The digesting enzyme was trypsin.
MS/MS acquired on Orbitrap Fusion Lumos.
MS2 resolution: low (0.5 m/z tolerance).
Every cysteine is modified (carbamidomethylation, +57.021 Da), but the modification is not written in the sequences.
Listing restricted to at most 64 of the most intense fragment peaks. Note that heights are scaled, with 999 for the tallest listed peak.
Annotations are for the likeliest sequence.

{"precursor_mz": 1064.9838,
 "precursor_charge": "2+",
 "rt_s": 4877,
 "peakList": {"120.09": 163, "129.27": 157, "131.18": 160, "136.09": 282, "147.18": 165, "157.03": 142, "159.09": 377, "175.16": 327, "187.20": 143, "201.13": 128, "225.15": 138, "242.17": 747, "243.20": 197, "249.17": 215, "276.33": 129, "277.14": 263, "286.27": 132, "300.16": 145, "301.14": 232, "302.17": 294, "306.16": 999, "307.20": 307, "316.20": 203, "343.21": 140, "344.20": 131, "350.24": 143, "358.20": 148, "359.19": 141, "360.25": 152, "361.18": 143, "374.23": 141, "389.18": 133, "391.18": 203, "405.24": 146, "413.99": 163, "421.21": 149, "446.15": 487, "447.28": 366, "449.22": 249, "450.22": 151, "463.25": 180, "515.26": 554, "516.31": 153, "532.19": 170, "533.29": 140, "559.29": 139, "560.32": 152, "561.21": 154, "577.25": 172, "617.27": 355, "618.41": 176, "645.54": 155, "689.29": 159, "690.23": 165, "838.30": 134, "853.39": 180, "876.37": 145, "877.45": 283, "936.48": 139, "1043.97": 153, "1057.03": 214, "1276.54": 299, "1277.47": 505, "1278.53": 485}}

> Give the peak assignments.
* 175.16 = y1 +R
* 306.16 = y2 +M
* 421.21 = y3 +D
* 617.27 = y5 +PV
* 876.37 = y8 +STA
* 1276.54 = y12
* 242.17 = b2 +IQ
* 389.18 = b3 +F
* 690.23 = b5 +DW
* 853.39 = b6 +Y
* 157.03 = y1-H2O
* 225.15 = b2-NH3
* 120.09 = F immonium
* 136.09 = Y immonium
* 159.09 = W immonium
* 618.41 = y5 isotope

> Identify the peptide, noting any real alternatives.
  IQFDWYPTSDSTAPVDMR: 0.99

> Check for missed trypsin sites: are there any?
There are none.

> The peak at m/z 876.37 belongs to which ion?
That peak, m/z 876.37, is y8: the last 8 residues (STAPVDMR), charge 1+.

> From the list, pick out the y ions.
y1, y2, y3, y5, y8 and y12.